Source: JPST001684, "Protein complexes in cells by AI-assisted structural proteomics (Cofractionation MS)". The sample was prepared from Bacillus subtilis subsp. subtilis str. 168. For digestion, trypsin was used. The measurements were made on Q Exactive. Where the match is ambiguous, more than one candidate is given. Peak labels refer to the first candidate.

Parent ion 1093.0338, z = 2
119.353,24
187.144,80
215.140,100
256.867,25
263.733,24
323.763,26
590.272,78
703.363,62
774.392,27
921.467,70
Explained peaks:
a2	187.144
b2	215.140
y5	590.272
y6	703.363
y7	774.392
y8	921.467
Putative peptide: TLLDDQQTSYVFAIEQEGK 0.90
Mods: none
Mass error: -2.6 ppm
Explained intensity: 81%
From protein: Isochorismate synthase MenF (menF, P23973)
Protein positions: 249-267
Organism: Bacillus subtilis
Precursor neutral mass: 2184.053 Da
Residues whose order the peaks leave open: T1-L2, L3-V11, E15-K19